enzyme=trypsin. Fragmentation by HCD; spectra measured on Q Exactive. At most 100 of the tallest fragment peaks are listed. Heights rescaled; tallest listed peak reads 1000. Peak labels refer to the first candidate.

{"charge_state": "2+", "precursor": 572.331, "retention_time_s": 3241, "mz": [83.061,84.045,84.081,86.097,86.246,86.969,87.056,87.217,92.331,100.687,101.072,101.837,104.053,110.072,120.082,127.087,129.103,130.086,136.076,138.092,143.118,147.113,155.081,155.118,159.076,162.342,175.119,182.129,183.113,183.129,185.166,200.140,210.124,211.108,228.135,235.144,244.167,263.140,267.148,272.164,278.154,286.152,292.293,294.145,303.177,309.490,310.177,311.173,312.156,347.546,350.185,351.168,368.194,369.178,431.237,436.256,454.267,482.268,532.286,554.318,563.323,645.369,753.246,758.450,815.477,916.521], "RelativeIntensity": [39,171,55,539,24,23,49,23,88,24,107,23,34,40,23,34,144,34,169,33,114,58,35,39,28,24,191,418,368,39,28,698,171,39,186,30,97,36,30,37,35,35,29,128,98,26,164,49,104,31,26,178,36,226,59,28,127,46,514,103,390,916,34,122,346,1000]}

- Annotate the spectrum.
  imm. Q-NH3 84.045; imm. L/I 86.097; a1 101.072; TG internal 159.076; y1 175.119; a2 200.140; b2-H2O 210.124; b2-NH3 211.108; b2 228.135; y3-NH3 286.152; y3 303.177; b3-H2O 311.173; b3-NH3 312.156; b4-H2O 368.194; b4-NH3 369.178; y4 431.237; b5-NH3 482.268; y5 532.286; p-H2O^2 563.323; y6 645.369; y7 758.450; y8 815.477; y9 916.521

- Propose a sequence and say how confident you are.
  QVTGIITQGAR
Confidence in the match: 99%

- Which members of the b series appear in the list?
  b2.

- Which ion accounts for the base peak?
  The ion at m/z 916.521 is y9, corresponding to the last 9 residues (TGIITQGAR), charge 1+.

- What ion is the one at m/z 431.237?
  m/z 431.237, ion y4, the last 4 residues (QGAR), charge 1+.